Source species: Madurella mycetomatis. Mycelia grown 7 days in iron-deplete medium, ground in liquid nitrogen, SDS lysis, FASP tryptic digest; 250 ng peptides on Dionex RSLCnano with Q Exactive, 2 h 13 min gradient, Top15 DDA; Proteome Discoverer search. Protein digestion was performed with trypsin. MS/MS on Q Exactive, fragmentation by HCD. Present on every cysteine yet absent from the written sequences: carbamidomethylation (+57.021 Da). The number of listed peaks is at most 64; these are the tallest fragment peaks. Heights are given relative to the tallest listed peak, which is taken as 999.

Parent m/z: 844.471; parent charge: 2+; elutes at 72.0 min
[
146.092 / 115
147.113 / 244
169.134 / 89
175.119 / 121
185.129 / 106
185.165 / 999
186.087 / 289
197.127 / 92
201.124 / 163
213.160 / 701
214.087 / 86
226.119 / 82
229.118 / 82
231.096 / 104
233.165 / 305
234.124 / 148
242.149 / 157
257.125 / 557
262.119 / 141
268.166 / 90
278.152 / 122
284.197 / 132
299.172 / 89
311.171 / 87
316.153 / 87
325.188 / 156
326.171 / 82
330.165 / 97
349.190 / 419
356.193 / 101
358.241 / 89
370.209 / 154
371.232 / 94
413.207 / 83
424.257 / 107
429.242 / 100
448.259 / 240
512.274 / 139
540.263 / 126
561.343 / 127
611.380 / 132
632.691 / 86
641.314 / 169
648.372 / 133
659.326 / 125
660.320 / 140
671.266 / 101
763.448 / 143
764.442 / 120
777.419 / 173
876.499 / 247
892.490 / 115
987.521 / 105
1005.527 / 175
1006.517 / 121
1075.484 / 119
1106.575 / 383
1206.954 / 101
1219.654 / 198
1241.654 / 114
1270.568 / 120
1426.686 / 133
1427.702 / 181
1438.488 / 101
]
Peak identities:
147.113  y1
185.129  internal IA
185.165  a2
186.087  internal GQ
201.124  internal SL
213.160  b2
229.118  internal EV
231.096  internal TE
242.149  internal QL
257.125  internal AGQ
278.152  y2
284.197  b3
299.172  internal GQL
330.165  internal TEV
349.190  y3
370.209  internal IAGQ
448.259  y4
561.343  y5
648.372  y6
777.419  y7
987.521  y9-18
1005.527  y9
1106.575  y10
1219.654  y11
Possible peptides:
* VIAGQLTEVESLVAMK [very high, 99%]
Molecular formula: C74H130N18O24S
Organism: Madurella mycetomatis
Observed mass: 1686.927 Da
Order not fixed by the main ion series: V1-I2, G4-Q5, E8-V9